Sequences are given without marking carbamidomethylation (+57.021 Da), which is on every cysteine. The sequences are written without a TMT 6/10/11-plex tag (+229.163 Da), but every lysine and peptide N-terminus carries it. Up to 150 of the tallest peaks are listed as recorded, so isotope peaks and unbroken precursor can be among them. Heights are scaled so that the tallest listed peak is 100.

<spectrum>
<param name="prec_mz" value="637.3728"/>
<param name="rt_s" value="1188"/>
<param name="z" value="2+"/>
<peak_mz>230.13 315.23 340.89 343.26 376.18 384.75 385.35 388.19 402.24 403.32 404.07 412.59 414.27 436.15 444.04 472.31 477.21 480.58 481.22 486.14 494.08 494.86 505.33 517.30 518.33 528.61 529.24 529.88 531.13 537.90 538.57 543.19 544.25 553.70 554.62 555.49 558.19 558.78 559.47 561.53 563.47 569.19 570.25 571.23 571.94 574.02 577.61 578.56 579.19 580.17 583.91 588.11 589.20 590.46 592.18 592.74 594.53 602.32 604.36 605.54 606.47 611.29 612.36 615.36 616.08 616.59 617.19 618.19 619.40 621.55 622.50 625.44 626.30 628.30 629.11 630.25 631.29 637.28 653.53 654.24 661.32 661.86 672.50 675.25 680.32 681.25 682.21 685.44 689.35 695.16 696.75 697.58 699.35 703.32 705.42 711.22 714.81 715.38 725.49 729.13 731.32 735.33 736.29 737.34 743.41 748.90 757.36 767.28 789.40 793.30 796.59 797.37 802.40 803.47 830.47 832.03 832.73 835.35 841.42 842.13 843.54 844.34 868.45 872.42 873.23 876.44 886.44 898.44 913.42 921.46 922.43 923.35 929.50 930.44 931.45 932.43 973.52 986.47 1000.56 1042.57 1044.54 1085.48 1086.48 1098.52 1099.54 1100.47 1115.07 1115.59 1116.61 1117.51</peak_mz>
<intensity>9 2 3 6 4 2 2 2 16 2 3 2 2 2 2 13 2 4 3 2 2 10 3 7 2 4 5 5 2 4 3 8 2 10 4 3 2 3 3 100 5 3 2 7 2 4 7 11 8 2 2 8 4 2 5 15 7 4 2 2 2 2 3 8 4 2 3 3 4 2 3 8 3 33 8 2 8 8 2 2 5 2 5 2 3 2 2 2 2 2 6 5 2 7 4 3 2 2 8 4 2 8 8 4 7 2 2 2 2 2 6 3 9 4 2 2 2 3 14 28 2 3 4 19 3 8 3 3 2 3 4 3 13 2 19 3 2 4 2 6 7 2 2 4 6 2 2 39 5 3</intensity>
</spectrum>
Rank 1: IEVTAEGIGR (confidence 99%)
Mods: only the fixed ones
Formula: C52[13C]4H97N14[15N]O18
Monoisotopic mass: 1272.7241 Da
Precursor error: +5.5 ppm
Source protein: Alkyl hydroperoxide reductase C (ahpC, P0AE10)
Location: 134-143
Peak labels: 315.23 a1 | 343.26 b1 | 402.24 y4 | 403.32 y4 iso1 | 472.31 b2 | 602.32 y6 | 628.30 prec-18^2 | 703.32 y7 | 725.49 b5-18 | 743.41 b5 | 802.40 y8 | 803.47 y8 iso1 | 872.42 b6 | 873.23 b6 iso1 | 913.42 y9-18 | 929.50 b7 | 930.44 b7 iso1 | 931.45 y9 | 932.43 y9 iso1 | 1042.57 b8 | 1099.54 b9 | 1100.47 b9 iso1

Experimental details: Biological source: Escherichia coli. The study tests how a high-abundance recombinant protein (BSA) interferes with quantification of E. coli host cell proteins in TMT-multiplexed carrier-proteome experiments. It compares MS2 and MS3 (SPS with real-time search) acquisition methods and introduces an interference detection channel to flag co-isolation and co-fragmentation. The sample: strain: DH5-alpha; material: cell lysate digest; medium: LB broth. Protease: trypsin. Spectra from Orbitrap Fusion, fragmentation method CID. The fragment scans are low resolution (about ±0.5 m/z).